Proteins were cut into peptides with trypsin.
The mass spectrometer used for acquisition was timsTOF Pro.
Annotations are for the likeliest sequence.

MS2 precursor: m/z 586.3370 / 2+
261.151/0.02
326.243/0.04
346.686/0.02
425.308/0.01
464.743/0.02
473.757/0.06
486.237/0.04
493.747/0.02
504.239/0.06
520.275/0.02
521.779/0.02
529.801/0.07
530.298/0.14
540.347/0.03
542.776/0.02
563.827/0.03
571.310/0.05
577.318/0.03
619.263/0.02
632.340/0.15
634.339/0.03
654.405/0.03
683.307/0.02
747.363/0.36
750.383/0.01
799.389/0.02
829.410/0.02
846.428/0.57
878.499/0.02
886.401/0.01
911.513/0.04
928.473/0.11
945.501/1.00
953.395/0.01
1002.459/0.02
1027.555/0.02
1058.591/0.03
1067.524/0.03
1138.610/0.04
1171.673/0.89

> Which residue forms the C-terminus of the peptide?
Lysine (K).

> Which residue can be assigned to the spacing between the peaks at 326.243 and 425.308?
The distance between the peaks is 99.065, which fits the residue mass of valine (V), 99.068.

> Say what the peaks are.
y3 +GGK 261.151 | y5 +EN 504.239 | y6 +K 632.340 | y7 +D 747.363 | y8 +V 846.428 | y9 +V 945.501 | y10 +I 1058.591 | y10++ 529.801 | b3 +LIV 326.243 | b4 +V 425.308 | b5 +D 540.347 | b8 +KEN 911.513 | y5-H2O 486.237 | y8-NH3 829.410 | y9-NH3 928.473 | y9-NH3++ 464.743 | precursor 1171.673

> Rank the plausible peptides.
  LIVVDKENGGK	firm

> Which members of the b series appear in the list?
b3, b4, b5 and b8.

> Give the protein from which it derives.
Glycosyl transferase family 2 (BKM63_21335, A0A1J7BMZ4), residues 146 to 156.

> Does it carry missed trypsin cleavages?
1, located after K6.

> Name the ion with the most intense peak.
What appears at m/z 945.501 is y9, namely the last 9 residues (VVDKENGGK), charge 1+.